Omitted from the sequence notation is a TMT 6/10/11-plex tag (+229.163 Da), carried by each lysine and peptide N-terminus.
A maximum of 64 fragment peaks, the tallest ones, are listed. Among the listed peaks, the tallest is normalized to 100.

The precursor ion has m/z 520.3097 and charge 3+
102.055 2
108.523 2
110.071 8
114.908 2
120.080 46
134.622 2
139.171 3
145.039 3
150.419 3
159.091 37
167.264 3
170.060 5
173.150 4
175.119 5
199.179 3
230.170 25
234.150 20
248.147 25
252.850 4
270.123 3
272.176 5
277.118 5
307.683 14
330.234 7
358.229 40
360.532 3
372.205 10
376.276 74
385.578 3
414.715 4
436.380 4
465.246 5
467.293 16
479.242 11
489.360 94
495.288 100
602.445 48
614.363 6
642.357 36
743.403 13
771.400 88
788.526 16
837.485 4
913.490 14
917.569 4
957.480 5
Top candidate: QHFEWLIK
Estimated confidence: 99%
Close rivals: n/a
Theoretical neutral mass: 1557.9073 Da; Share of listed intensity explained: 85%; Bond coverage: 7 of 7; Observed mass: 1557.907 Da
Fragment matches:
- b(2), 495.288
- y(2), 489.360
- b(4), 771.400
- y(1), 376.276
- y(3), 602.445
- immonium F, 120.080
- b(1), 358.229
- immonium W, 159.091
- b(3), 642.357
- cleaved tag, 230.170
- b(2)(2+), 248.147
- a(2), 467.293
- y(4), 788.526
- a(4), 743.403
- b(5)(2+), 479.242
- immonium H, 110.071
- a(1), 330.234
- a(3), 614.363
- FE internal, 277.118
- b(5), 957.480
- y(5), 917.569
- immonium E, 102.055

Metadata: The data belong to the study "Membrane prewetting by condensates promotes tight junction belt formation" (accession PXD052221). Sample: Canis lupus familiaris. Experimental condition: strain: MDCK-II. Cleavage enzyme: trypsin. The experiment used Orbitrap Fusion Lumos as its mass spectrometer.